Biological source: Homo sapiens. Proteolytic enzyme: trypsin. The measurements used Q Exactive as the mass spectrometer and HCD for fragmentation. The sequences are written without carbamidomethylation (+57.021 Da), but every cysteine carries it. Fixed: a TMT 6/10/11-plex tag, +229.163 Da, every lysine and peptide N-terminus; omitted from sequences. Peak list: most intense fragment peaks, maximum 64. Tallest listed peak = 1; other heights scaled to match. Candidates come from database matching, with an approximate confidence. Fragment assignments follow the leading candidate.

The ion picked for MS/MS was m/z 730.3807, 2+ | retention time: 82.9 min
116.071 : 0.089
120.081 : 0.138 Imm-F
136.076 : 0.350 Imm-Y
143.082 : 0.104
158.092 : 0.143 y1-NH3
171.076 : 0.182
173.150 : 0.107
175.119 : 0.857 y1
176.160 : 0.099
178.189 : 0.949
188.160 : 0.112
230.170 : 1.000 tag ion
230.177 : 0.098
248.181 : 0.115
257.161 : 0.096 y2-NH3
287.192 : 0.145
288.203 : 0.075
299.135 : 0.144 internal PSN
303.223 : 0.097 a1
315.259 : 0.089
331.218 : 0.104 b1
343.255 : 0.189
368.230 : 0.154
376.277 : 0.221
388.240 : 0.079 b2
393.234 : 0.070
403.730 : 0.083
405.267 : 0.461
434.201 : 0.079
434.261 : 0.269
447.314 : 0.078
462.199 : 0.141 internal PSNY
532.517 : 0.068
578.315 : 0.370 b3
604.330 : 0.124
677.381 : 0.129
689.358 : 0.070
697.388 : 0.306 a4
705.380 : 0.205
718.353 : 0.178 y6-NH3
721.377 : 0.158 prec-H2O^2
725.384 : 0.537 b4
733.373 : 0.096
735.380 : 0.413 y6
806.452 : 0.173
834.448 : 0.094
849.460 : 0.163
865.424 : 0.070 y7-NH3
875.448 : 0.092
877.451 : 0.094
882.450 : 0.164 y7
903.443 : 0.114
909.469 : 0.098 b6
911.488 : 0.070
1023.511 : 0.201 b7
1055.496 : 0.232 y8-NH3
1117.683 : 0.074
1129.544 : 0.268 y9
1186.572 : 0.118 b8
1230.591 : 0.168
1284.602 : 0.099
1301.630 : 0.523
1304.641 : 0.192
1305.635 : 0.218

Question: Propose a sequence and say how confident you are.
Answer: TGW(+3.99)FPSNYVR [0.90]